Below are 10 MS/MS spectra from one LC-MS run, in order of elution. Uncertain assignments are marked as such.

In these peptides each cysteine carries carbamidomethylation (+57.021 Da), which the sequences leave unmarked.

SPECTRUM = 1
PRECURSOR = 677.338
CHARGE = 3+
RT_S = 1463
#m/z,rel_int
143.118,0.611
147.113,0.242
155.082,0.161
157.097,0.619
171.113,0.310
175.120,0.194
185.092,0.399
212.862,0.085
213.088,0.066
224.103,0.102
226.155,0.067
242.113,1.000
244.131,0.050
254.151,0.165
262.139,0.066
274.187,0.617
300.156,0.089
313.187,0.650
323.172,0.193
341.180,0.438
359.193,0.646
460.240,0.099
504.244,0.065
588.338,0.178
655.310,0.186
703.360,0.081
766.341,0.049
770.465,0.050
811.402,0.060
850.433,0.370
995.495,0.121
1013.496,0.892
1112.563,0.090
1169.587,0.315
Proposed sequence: not identified
Seems to contain ions of: SPGVYFDKTPDK, 2+, precursor 677.34. Ions: y1 147.11, b2 185.09, b3 242.11, y2 262.14, b4 341.18, y3 359.19, y4 460.24, b5 504.24, y5 588.34, y6 703.36, b7 766.34, y7 850.43, y8 1013.50, y9 1112.56, y10 1169.59

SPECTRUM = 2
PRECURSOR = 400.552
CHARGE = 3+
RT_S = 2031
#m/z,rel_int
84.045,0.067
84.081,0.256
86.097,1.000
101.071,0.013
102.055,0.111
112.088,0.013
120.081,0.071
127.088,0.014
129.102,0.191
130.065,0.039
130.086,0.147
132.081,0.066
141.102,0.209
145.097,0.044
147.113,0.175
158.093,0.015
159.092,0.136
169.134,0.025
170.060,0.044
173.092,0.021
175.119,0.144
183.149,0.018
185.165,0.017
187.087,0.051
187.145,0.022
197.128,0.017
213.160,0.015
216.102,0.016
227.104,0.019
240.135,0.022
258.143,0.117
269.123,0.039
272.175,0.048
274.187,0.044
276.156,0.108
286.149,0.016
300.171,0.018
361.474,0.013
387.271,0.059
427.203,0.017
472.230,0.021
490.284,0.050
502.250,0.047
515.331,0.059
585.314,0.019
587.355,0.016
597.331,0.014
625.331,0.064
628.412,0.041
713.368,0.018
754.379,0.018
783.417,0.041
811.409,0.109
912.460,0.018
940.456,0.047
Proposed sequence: LWERLPEEK [fairly high, 85%]
Assignments:
| m/z | ion |
|---|---|
| 84.05 | E-H2O immonium |
| 84.08 | K-NH3 immonium |
| 86.10 | L/I immonium |
| 102.06 | E immonium |
| 112.09 | R-NH3 immonium |
| 129.10 | y1-H2O |
| 130.09 | y1-NH3 |
| 147.11 | y1 |
| 159.09 | W immonium |
| 227.10 | PE internal |
| 258.14 | y2-H2O |
| 272.18 | a2 |
| 276.16 | y2 |
| 286.15 | ER internal |
| 300.17 | b2 |
| 472.23 | WER internal |
| 502.25 | y4 |
| 585.31 | b4 |

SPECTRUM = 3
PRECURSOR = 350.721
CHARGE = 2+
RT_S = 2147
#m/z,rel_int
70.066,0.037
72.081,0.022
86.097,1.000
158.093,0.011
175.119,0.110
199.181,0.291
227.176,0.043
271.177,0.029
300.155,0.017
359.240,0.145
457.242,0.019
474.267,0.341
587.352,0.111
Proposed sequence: no peptide assigned

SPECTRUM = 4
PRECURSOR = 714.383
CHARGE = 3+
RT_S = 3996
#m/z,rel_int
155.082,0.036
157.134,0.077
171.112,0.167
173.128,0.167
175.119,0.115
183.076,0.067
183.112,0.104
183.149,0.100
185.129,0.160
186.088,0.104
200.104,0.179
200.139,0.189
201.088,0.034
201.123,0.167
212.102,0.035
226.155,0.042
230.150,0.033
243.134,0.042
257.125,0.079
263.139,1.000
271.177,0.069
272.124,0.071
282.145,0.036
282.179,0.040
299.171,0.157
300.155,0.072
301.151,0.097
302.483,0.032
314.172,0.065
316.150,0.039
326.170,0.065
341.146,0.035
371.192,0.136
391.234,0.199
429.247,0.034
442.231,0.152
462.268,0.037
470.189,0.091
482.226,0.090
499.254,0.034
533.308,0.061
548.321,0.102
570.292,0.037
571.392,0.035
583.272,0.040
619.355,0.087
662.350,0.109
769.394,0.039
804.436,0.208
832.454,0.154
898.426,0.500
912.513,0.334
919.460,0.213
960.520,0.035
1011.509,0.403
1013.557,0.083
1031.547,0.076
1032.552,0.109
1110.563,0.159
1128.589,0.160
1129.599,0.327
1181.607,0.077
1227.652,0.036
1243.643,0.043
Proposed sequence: no peptide assigned
Seems to contain ions of: LANPLDGQAPYLR, 2+, precursor 714.39. Ions: y1 175.12, b2 185.13, b3 299.17, y4 548.32, y5 619.36, y7 804.44, y8 919.46, y9 1032.55, y10 1129.60, y11 1243.64

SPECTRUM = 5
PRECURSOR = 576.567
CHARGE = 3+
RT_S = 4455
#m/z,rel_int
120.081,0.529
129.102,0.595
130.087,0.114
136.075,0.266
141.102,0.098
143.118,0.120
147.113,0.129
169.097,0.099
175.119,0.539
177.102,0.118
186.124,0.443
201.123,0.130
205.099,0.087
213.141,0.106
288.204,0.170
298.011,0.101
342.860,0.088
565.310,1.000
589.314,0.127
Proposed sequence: no peptide assigned

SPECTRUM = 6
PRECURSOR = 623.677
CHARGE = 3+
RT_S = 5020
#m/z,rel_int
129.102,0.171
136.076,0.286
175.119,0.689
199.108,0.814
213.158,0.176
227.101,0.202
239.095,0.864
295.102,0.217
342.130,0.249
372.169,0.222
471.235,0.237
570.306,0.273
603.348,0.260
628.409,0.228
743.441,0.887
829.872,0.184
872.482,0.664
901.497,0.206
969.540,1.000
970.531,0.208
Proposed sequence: not identified
Seems to contain ions of: YAHVVLFAPEDLQIVR, 3+, precursor 624.01. Ions: y1 175.12, b3 372.17, b4 471.24, b5 570.31, y6 743.44, y7 872.48, b8 901.50, y8 969.54

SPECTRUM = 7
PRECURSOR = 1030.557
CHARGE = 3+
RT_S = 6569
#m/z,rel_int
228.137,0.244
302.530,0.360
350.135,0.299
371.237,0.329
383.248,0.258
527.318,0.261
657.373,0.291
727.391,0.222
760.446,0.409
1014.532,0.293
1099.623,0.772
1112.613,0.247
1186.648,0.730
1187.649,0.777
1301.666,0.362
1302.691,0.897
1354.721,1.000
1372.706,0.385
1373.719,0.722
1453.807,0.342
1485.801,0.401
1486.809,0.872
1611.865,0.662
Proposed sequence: none found
Seems to contain ions of: VADKIEAGMVYVNLVLADSPELPFGGVKR, 3+, precursor 1029.89. Ions: b5 527.32, y7 760.45, b10 1014.53, y10 1099.62, y14 1485.80

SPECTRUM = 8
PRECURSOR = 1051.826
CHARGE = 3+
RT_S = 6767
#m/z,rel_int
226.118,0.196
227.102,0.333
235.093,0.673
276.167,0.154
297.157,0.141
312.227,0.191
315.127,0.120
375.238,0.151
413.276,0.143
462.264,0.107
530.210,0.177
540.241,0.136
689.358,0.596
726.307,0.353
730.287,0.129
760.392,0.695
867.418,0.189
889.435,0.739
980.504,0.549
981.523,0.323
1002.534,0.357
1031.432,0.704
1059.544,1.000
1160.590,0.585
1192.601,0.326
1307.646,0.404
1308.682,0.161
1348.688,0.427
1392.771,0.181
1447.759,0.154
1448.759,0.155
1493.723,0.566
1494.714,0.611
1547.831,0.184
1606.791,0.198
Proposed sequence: no confident match
Seems to contain ions of: GLAQSLNEHEIGVVVLGEFTGIEAGQEVTR, 3+, precursor 1051.54. Ions: y2 276.17, y3 375.24, y6 689.36, y7 760.39, y8 889.44, y10 1059.54, y11 1160.59, b11 1192.60, b13 1348.69, b14 1447.76, y14 1493.72

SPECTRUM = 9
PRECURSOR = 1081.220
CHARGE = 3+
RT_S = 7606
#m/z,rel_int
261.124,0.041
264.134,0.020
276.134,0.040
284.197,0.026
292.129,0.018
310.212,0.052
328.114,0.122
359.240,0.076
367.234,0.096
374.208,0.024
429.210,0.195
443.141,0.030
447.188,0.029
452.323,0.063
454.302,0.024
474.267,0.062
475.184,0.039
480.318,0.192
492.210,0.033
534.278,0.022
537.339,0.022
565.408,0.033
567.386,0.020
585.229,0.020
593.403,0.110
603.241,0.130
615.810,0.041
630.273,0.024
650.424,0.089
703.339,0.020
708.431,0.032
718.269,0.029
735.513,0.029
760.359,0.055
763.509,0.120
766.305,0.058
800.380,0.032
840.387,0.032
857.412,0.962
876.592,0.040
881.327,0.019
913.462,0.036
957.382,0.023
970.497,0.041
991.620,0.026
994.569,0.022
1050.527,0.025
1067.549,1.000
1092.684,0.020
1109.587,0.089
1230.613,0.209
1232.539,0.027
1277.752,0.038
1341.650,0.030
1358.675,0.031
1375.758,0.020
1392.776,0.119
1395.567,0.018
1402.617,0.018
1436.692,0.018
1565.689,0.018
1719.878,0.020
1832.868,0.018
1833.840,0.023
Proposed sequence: unknown

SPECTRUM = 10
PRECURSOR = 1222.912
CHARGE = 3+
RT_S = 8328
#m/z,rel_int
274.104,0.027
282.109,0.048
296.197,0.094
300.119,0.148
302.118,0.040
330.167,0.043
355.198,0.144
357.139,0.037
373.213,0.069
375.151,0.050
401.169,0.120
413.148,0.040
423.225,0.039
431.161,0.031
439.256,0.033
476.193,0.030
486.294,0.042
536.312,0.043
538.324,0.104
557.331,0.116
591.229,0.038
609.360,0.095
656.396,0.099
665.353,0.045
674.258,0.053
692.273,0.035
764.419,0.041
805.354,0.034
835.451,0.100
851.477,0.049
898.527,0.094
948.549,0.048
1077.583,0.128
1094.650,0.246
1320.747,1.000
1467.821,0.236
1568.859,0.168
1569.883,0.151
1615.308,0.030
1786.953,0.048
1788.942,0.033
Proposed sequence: unknown

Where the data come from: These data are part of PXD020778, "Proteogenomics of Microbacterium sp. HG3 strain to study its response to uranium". Species of origin: Microbacterium sp. Sample conditions: strain: HG3. Digestion enzyme: trypsin. The mass spectrometer was Q Exactive HF.